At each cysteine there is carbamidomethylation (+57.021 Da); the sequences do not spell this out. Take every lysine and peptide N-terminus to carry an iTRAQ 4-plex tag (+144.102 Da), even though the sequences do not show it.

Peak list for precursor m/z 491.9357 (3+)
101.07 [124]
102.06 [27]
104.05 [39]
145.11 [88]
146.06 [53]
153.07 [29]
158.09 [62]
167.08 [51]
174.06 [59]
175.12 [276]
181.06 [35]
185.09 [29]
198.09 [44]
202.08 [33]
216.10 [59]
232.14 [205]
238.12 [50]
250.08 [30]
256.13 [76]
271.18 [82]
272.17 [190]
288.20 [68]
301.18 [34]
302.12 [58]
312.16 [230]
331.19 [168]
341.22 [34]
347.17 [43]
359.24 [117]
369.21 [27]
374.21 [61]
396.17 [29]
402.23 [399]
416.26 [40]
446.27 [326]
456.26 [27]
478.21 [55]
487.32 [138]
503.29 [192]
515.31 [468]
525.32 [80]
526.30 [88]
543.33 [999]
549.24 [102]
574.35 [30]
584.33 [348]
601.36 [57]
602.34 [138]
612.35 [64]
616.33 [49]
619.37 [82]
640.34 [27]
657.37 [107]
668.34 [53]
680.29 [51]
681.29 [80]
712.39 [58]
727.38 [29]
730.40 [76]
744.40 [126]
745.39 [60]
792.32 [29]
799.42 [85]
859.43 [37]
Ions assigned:
101.07: immonium Q
145.11: intact tag
158.09: y1-NH3
167.08: internal-PS-H2O
175.12: y1
185.09: internal-PS
198.09: internal-SQ-H2O
202.08: internal-SN
216.10: internal-SQ
238.12: internal-PSA-H2O
256.13: internal-PSA
271.18: y2-NH3
272.17: y5²⁺
288.20: y2
331.19: b1
359.24: y3
369.21: internal-PSAL
402.23: b2
446.27: y4
487.32: a3
515.31: b3
525.32: y5-H2O
526.30: y5-NH3
543.33: y5
574.35: a4
584.33: b4-H2O
602.34: b4
640.34: y6-NH3
657.37: y6
712.39: b5-H2O
727.38: y7-NH3
730.40: b5
744.40: y7
799.42: b6-H2O
Interpretation: WALSQSNPSALR [secure]
Mods: only the fixed ones; Calculated mass: 1472.7858 Da; Error: -0.3 ppm; Organism: Mus musculus; Order not shown by the fragments: none

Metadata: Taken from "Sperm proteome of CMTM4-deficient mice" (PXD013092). The biological source of the sample is Mus musculus. Experimental condition: material: sperm; itraq mix: Cmtm4 knockout and wild type. Proteins were proteolysed with trypsin. Instrument for these spectra: Q Exactive.